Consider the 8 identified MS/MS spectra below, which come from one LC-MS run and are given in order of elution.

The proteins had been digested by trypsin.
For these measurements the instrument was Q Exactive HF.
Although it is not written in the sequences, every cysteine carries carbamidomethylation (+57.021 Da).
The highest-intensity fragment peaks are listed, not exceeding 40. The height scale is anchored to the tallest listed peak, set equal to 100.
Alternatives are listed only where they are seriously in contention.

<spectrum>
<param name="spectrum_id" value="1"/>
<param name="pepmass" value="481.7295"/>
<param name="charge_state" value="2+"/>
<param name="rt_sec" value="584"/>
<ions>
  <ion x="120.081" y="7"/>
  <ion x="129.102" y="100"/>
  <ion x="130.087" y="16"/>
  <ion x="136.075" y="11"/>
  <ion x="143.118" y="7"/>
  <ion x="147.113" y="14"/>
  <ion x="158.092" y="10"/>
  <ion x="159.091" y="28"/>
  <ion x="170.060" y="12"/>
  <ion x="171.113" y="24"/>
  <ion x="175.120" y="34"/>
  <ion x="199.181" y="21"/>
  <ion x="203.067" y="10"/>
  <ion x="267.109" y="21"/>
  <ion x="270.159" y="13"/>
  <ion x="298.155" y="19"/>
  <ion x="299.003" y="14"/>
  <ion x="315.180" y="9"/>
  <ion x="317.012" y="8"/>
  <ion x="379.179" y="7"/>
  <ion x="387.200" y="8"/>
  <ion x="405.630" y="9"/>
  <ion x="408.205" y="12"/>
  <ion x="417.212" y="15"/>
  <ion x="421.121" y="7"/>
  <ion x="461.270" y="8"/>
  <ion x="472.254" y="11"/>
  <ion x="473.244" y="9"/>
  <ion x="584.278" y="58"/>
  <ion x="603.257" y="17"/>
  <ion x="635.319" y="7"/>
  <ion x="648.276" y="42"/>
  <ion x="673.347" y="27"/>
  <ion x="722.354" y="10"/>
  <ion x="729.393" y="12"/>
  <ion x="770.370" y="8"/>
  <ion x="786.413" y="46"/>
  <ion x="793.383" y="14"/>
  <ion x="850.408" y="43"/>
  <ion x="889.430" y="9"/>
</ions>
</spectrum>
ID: KWPGDM[+15.9949]GR (very likely)
Monoisotopic mass: 961.4440 Da | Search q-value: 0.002
Ion assignments:
158.09	y1-NH3
159.09	immonium W
175.12	y1
267.11	y5-H2O²⁺
298.16	b2-NH3
315.18	b2
379.18	y3
584.28	b5
648.28	y6

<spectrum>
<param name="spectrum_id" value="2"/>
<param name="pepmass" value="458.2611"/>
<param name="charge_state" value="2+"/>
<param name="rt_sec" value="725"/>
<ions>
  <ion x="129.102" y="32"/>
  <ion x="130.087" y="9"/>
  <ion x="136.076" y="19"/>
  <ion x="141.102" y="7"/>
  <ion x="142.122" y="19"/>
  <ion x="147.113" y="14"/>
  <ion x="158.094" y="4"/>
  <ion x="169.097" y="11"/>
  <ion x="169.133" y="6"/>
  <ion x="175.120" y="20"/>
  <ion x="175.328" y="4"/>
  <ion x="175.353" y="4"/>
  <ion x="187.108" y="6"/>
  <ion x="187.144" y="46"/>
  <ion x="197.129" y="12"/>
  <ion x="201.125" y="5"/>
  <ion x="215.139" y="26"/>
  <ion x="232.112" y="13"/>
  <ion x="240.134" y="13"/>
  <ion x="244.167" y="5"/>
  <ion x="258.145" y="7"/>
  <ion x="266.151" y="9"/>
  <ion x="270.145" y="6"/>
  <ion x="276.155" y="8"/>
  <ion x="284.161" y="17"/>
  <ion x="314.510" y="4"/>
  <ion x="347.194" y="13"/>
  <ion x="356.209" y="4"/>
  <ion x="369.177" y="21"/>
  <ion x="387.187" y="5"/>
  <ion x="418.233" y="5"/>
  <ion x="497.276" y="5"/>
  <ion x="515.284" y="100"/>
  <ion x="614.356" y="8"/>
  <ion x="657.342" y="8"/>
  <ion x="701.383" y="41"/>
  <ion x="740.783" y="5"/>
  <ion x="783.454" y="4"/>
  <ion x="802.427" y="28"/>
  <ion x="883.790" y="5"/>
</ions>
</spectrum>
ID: ITSVPAAEK (near certain)
Monoisotopic mass: 914.5073 Da | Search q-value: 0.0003
Ion assignments:
129.10	y1-H2O
130.09	y1-NH3
141.10	int PA-CO
147.11	y1
169.10	int PA
187.11	int SV
187.14	a2
197.13	b2-H2O
215.14	b2
240.13	int PAA
258.15	y5²⁺
276.16	y2
284.16	b3-H2O
347.19	y3
369.18	int PAAE
418.23	y4
497.28	y5-H2O
515.28	y5
614.36	y6
701.38	y7
802.43	y8

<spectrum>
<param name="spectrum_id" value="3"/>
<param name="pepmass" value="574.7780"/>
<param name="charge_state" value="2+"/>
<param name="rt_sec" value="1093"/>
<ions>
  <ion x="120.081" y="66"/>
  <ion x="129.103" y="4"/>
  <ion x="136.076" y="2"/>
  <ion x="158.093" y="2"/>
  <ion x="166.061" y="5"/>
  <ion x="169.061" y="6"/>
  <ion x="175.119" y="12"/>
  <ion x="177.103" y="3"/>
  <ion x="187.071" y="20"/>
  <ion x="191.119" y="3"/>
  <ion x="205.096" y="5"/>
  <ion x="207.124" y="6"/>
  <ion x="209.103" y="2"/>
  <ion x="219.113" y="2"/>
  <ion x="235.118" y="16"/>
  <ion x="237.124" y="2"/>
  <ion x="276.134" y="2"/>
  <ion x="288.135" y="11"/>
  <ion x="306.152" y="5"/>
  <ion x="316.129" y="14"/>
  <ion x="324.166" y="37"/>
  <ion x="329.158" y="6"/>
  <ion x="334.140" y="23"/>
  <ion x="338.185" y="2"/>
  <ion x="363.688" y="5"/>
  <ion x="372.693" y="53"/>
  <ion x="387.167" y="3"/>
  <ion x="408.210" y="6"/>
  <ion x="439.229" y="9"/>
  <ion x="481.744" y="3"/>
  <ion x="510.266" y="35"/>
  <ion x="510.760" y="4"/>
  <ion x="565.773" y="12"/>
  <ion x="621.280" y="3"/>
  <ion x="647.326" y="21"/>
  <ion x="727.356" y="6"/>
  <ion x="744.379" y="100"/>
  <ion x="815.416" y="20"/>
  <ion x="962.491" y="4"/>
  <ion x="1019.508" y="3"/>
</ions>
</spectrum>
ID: EGFAPHTAYR (near certain)
Monoisotopic mass: 1147.5411 Da | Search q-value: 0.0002
Ion assignments:
120.08	immonium F
136.08	immonium Y
158.09	y1-NH3
169.06	b2-H2O
175.12	y1
177.10	int GF-CO
187.07	b2
191.12	int FA-CO
205.10	int GF
207.12	int PH-CO
219.11	int FA
235.12	int PH
276.13	int GFA
316.13	b3-H2O
324.17	y5²⁺
334.14	b3
338.19	y2
363.69	y6-H2O²⁺
372.69	y6²⁺
387.17	b4-H2O
408.21	y7²⁺
481.74	y8²⁺
510.27	y4
565.77	prec-H2O²⁺
621.28	b6-H2O
647.33	y5
727.36	y6-NH3
744.38	y6
815.42	y7
962.49	y8
1019.51	y9

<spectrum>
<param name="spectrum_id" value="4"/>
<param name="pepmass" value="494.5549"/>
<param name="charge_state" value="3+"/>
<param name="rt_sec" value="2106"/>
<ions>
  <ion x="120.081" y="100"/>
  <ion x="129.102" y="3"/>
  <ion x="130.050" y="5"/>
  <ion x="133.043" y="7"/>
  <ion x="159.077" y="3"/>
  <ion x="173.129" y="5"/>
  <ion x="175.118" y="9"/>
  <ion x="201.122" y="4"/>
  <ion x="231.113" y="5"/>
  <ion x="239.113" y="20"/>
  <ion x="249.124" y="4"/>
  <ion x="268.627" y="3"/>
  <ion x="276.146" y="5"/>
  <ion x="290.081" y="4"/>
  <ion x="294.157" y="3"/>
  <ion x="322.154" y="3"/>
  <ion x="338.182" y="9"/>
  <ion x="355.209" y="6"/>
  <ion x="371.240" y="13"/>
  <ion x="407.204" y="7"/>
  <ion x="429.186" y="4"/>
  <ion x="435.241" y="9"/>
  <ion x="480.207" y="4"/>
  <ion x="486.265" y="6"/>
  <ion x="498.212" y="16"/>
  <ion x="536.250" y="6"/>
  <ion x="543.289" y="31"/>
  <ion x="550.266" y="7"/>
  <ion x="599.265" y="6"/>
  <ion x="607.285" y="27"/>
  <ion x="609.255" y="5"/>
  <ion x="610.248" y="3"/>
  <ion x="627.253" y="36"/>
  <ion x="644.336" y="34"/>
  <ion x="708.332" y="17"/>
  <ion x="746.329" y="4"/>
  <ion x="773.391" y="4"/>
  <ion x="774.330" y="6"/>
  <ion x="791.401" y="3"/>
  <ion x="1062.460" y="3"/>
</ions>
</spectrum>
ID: HTVCEFTGDIM[+15.9949]R (near certain)
Monoisotopic mass: 1480.6439 Da | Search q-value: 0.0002
Ion assignments:
120.08	immonium F
133.04	immonium C(cam)
159.08	int TG
173.13	int TV-CO
175.12	y1
201.12	int TV
231.11	int FT-H2O
239.11	b2
249.12	int FT
290.08	int CE
322.15	y2
338.18	b3
371.24	y3-CH4SO
429.19	b7-H2O²⁺
435.24	y3
480.21	b4-H2O
486.27	y4-CH4SO
498.21	b4
543.29	y5-CH4SO
550.27	y4
607.29	y5
627.25	b5
644.34	y6-CH4SO
708.33	y6
746.33	a6
774.33	b6
791.40	y7-CH4SO

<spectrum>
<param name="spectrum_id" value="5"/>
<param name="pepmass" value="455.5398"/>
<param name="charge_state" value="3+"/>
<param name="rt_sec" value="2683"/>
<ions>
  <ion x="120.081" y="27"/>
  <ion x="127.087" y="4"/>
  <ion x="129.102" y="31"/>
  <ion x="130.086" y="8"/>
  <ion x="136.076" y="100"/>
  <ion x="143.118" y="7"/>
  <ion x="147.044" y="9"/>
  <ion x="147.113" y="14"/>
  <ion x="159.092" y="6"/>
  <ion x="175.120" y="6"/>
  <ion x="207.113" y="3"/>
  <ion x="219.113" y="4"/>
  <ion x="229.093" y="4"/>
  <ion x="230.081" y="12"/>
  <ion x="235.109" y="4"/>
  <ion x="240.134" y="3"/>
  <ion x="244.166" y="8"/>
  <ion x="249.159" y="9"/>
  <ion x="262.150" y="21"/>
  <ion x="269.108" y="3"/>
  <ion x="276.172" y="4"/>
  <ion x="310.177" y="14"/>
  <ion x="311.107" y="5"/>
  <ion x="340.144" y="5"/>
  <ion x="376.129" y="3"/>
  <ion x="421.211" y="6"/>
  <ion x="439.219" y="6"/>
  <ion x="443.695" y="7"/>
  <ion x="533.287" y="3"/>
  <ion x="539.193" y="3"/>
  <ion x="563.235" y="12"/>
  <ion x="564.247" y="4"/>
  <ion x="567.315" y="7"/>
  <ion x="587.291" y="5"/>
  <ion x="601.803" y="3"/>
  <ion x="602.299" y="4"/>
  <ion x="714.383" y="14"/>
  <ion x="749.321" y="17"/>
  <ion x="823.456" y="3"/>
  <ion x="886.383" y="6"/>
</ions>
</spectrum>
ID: IYAMHWGEDSR (near certain)
Monoisotopic mass: 1363.5979 Da | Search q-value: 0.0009
Ion assignments:
136.08	immonium Y
159.09	immonium W
175.12	y1
207.11	int YA-CO
235.11	int YA
249.16	a2
262.15	y2
269.11	int MH
340.14	int AMH
443.70	y7²⁺
563.24	y5
749.32	y6
886.38	y7

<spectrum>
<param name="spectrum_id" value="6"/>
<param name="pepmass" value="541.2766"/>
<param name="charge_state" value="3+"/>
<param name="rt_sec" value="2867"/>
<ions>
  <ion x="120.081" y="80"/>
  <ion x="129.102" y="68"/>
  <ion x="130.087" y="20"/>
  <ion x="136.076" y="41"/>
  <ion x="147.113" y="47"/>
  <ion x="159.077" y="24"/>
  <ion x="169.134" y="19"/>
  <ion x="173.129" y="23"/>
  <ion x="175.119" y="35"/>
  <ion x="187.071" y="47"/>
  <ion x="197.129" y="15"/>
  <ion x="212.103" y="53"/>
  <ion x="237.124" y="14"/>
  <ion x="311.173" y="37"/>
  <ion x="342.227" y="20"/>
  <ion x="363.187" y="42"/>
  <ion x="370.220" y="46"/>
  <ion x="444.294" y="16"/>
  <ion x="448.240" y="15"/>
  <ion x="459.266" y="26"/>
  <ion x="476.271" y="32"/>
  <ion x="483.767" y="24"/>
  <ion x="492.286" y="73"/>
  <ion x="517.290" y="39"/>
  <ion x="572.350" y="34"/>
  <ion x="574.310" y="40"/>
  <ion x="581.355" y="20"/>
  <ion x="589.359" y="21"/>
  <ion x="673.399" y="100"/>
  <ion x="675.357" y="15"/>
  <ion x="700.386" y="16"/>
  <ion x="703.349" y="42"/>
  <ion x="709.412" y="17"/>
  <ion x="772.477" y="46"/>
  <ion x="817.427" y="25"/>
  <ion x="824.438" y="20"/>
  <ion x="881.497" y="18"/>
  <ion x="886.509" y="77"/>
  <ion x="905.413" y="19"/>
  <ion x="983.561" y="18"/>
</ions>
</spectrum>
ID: RNVFGESDQLISEK (near certain)
Monoisotopic mass: 1620.8107 Da | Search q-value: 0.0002
Ion assignments:
120.08	immonium F
129.10	y1-H2O
130.09	y1-NH3
147.11	y1
342.23	a3
363.19	y3
370.22	b3
476.27	y4
517.29	b4
574.31	b5
589.36	y5
675.36	a6
700.39	y6-NH3
703.35	b6
905.41	b8

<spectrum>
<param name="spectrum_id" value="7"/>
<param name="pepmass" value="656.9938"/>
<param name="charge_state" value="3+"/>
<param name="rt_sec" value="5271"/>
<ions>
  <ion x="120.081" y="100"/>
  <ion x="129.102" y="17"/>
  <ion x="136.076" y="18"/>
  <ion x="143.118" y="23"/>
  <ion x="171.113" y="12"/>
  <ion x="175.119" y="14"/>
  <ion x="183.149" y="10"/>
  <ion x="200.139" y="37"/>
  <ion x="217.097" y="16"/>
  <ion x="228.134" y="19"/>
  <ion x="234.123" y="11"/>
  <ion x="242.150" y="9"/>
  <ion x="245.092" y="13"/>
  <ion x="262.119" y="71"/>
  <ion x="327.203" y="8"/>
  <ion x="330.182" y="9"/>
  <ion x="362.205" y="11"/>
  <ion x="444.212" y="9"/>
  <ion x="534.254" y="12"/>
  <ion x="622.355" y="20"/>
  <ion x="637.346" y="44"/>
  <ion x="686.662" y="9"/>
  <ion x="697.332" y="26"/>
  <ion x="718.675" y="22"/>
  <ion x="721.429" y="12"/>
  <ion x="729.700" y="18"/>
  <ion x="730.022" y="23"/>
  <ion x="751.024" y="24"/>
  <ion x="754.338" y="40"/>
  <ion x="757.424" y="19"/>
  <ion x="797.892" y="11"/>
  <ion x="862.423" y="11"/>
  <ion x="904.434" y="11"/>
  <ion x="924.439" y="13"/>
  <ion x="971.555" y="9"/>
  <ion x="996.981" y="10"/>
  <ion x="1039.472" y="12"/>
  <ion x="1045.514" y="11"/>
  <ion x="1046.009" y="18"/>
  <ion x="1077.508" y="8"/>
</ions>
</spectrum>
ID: NIVATGAGFVDGLGYGDNTK (very likely)
Monoisotopic mass: 1967.9589 Da | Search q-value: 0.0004
Ion assignments:
120.08	immonium F
129.10	y1-H2O
136.08	immonium Y
200.14	a2
228.13	b2
327.20	b3
362.21	y3
534.25	y5
754.34	y7
862.42	y18-H2O²⁺
924.44	y9
1039.47	y10

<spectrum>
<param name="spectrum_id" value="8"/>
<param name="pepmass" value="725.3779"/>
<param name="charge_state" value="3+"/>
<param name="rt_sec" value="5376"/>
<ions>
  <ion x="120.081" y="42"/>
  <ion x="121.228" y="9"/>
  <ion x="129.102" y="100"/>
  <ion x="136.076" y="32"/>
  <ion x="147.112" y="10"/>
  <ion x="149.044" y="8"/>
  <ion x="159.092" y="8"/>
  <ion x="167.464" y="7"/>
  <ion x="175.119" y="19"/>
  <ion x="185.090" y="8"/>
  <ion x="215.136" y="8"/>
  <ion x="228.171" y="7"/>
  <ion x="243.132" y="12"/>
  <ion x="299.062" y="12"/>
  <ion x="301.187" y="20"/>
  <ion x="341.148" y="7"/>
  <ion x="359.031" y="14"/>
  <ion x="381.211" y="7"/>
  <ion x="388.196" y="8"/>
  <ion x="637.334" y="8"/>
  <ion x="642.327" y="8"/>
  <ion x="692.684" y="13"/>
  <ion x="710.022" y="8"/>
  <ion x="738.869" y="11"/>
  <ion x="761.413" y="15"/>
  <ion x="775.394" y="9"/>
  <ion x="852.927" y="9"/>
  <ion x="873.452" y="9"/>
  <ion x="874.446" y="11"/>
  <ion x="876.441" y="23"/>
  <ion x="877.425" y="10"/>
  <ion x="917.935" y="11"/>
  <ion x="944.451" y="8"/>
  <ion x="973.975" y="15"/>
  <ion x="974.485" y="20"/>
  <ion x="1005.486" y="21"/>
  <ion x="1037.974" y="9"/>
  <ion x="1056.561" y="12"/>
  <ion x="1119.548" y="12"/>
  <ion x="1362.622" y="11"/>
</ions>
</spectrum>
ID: VKLEQTLDELEDSLEREK (very likely)
Monoisotopic mass: 2173.1114 Da | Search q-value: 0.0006
Ion assignments:
129.10	y1-H2O
147.11	y1
228.17	b2
381.21	y6²⁺
761.41	y6
852.93	y14²⁺
876.44	y7
973.98	y16²⁺
974.49	y16²⁺ 13C
1005.49	y8
1056.56	b9
1362.62	y11